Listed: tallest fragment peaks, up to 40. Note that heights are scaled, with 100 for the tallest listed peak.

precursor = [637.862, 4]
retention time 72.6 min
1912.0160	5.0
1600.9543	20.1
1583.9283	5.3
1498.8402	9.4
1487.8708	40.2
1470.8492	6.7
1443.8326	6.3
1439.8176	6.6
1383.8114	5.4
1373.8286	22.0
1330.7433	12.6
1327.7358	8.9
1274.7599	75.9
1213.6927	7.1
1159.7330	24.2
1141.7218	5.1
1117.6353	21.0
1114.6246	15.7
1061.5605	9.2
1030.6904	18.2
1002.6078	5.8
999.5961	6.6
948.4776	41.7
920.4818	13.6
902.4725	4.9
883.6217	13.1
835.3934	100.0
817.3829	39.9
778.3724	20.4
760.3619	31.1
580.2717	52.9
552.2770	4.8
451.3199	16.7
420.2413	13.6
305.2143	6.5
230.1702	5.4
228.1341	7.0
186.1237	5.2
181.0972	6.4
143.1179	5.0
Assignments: 451.3199: y1 +K(+304.21) | 883.6217: y2 +K(+304.21) | 1030.6904: y3 +F | 1159.7330: y4 +E | 1274.7599: y5 +D | 1373.8286: y6 +V | 1487.8708: y7 +N | 1600.9543: y8 +L | 420.2413: b1 +(+304.21)-D | 580.2717: b2 +C(+57.02) | 778.3724: b4 +PT | 835.3934: b5 +G | 948.4776: b6 +I | 1061.5605: b7 +L | 1141.7218: y4-H2O | 1470.8492: y7-NH3 | 1583.9283: y8-NH3 | 760.3619: b4-H2O | 817.3829: b5-H2O | 552.2770: a2 | 920.4818: a6 | 228.1341: internal-LN | 305.2143: whole tag
Leading candidate: (+304.21)-DC(+57.02)PTGILNVDEFK(+304.21)K(+304.21), probability 0.99
Modifications: a TMTpro tag on the N-terminus, carbamidomethylation on C2, a TMTpro tag on K13 and a TMTpro tag on K14
Chemical formula: C95[13C]21H189N21[15N]6O33S
Calculated monoisotopic mass: 2547.4188 Da
Share of listed intensity explained: 81%
Precursor neutral mass: 2547.419 Da
Stretches of unproven order: P3-T4

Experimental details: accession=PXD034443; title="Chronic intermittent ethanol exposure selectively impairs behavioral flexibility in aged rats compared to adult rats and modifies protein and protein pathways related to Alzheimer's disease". Sample: Rattus norvegicus. Sample details: material: hippocampus; time: aged (70 weeks old at start); tmt mix: ethanol gavage and water gavage rats; fraction: 6. For digestion, trypsin was used. Which instrument? Q Exactive HF.